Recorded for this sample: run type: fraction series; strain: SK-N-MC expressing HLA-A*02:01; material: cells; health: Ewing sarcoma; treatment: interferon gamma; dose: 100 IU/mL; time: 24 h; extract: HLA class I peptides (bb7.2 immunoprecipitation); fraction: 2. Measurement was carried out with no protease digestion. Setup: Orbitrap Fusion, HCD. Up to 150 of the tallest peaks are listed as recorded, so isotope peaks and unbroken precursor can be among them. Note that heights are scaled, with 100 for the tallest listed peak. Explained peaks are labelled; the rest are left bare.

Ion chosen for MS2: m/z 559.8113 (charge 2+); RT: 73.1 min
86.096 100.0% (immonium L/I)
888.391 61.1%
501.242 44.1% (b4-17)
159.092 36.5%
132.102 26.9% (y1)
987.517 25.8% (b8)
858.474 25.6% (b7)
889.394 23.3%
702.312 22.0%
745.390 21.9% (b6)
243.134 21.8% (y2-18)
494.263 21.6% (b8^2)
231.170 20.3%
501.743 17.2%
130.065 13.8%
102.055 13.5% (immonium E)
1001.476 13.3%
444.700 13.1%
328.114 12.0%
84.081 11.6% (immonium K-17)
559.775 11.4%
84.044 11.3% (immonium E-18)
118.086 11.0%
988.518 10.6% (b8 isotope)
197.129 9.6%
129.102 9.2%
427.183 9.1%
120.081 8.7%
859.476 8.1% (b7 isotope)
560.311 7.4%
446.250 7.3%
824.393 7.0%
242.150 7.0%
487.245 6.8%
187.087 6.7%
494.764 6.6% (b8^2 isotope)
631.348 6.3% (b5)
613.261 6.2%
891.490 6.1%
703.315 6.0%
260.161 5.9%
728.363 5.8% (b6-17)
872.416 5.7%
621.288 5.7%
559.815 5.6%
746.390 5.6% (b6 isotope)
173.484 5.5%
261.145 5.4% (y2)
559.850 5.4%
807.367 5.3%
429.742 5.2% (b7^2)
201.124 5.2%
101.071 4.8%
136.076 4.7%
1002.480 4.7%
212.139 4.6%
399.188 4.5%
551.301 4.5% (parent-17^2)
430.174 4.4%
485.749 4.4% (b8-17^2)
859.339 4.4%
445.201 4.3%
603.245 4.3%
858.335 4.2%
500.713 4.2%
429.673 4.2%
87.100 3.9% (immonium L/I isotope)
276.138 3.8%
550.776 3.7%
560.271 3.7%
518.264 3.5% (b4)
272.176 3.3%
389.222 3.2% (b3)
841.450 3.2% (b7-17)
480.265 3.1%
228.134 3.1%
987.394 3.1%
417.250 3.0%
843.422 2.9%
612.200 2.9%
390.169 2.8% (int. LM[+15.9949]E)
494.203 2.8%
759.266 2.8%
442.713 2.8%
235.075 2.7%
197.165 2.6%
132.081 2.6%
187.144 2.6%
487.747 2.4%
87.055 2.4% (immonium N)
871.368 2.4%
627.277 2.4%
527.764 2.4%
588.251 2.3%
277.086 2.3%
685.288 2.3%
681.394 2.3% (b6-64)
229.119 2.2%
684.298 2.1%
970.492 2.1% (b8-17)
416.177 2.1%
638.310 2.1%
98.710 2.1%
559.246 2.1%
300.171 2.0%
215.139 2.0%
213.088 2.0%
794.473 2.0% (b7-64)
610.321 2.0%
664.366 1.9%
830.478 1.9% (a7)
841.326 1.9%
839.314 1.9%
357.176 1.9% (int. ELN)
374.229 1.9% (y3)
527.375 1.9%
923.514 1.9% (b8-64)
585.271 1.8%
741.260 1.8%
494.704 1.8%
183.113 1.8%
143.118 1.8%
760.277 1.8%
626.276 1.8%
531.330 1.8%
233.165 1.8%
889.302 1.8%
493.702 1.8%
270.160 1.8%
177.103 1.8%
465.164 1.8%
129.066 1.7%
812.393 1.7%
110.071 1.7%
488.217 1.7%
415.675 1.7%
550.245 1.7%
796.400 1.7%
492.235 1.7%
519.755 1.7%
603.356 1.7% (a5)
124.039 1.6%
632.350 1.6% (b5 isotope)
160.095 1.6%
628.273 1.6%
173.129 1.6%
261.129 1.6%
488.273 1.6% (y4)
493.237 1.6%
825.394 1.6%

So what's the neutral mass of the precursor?
M = (m/z − 1.00728) × 2 = 1117.608 Da.

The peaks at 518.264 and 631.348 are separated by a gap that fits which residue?
Peak-to-peak difference 113.084; matches leucine or isoleucine (L/I), residue mass 113.084.

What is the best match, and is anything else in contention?
1. KLM[+15.9949]ELNLEI: 0.99

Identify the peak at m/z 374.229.
m/z 374.229 corresponds to y3, i.e. the last 3 residues (LEI), charge 1+.

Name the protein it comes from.
Protein furry homolog-like (FRYL, O94915), residues 2978 to 2986.